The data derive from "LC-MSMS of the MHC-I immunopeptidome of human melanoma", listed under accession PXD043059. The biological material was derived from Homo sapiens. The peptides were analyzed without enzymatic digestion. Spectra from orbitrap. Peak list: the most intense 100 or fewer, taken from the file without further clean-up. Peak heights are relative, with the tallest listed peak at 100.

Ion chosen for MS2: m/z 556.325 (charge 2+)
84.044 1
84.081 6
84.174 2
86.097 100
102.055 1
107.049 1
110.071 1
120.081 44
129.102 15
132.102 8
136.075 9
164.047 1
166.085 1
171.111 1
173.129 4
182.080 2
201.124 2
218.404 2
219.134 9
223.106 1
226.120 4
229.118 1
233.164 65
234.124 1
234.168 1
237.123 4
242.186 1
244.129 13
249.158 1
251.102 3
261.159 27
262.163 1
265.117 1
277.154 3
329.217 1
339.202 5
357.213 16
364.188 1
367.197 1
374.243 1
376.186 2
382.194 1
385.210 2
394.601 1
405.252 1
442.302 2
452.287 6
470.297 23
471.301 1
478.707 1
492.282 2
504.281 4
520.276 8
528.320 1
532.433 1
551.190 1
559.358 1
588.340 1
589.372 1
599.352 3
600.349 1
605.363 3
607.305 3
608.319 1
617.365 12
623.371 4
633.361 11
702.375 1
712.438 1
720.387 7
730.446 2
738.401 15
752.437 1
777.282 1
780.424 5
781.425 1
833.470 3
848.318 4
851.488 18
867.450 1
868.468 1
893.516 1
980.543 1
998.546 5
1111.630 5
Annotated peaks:
| m/z | ion |
|---|---|
| 84.081 | K-NH3 immonium |
| 86.097 | L/I immonium |
| 120.081 | F immonium |
| 132.102 | y1+ |
| 136.075 | Y immonium |
| 201.124 | y2-H2O+ |
| 219.134 | y2+ |
| 223.106 | int YS-CO |
| 229.118 | int ID |
| 233.164 | a2+ |
| 234.168 | a2+ M+1 |
| 242.186 | int KI |
| 244.129 | int DK |
| 249.158 | int IY-CO |
| 251.102 | int YS |
| 261.159 | b2+ |
| 262.163 | b2+ M+1 |
| 277.154 | int IY |
| 357.213 | b6-NH3++ |
| 364.188 | y3-H2O+ |
| 374.243 | b3+ |
| 376.186 | int FID |
| 382.194 | y3+ |
| 405.252 | int KIY |
| 470.297 | int IDKI |
| 471.301 | int IDKI M+1 |
| 492.282 | int KIYS |
| 504.281 | int FIDK |
| 520.276 | int DKIY |
| 589.372 | a5+ |
| 599.352 | b5-H2O+ |
| 600.349 | b5-H2O+ M+1 |
| 605.363 | y5-H2O+ |
| 617.365 | b5+ |
| 623.371 | y5+ |
| 712.438 | b6-H2O+ |
| 720.387 | y6-H2O+ |
| 730.446 | b6+ |
| 738.401 | y6+ |
| 833.470 | y7-H2O+ |
| 851.488 | y7+ |
| 893.516 | b7+ |
| 980.543 | b8+ |
| 998.546 | y8+ |
| 1111.630 | p+ |
Matches: {"IFIDKIYSI": "99%"}
Formula: C55H86N10O14
Theoretical neutral mass: 1110.6325 Da
Bond coverage: 8 of 8
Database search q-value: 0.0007
From protein: E3 SUMO-protein ligase KIAA1586 (KIAA1586, Q9HCI6)
Protein positions: 442-450
Precursor neutral mass: 1110.635 Da
Order not fixed by the main ion series: none